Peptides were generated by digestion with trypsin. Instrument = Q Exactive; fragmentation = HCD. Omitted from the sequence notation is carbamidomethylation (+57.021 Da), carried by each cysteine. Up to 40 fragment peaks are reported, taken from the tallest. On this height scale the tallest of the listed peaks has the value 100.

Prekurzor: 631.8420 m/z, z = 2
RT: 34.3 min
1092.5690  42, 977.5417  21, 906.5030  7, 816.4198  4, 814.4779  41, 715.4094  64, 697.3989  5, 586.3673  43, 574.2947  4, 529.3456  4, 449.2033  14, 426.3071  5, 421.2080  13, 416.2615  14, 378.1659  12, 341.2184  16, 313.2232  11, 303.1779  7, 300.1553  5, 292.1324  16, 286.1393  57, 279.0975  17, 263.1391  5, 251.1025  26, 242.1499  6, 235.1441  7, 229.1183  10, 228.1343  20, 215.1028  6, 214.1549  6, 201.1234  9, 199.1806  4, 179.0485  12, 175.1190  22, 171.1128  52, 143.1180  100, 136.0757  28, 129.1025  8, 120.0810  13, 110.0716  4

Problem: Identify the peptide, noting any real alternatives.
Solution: AVDYVEGILQR, almost certain

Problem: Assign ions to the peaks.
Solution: 175.1190 -> y1+, 303.1779 -> y2+, 416.2615 -> y3+, 529.3456 -> y4+, 586.3673 -> y5+, 715.4094 -> y6+, 814.4779 -> y7+, 977.5417 -> y8+, 1092.5690 -> y9+, 171.1128 -> b2+, 286.1393 -> b3+, 449.2033 -> b4+, 697.3989 -> y6-H2O+, 143.1180 -> a2+, 421.2080 -> a4+, 201.1234 -> int. VE-CO, 214.1549 -> int. LQ-CO, 215.1028 -> int. VD, 229.1183 -> int. VE, 235.1441 -> int. YV-CO, 242.1499 -> int. LQ, 251.1025 -> int. DY-CO, 263.1391 -> int. YV, 279.0975 -> int. DY, 300.1553 -> int. EGI, 378.1659 -> int. VDY, 136.0757 -> Y immonium

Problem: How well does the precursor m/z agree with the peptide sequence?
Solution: That is an error of +2.2 ppm, since the calculated m/z is 631.8406.

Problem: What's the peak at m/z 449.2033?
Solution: It is b4+ at m/z 449.2033: the first 4 residues (AVDY), charge 1+.

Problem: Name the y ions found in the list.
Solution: y1, y2, y3, y4, y5, y6, y7, y8 and y9.

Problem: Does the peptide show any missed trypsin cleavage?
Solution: None present.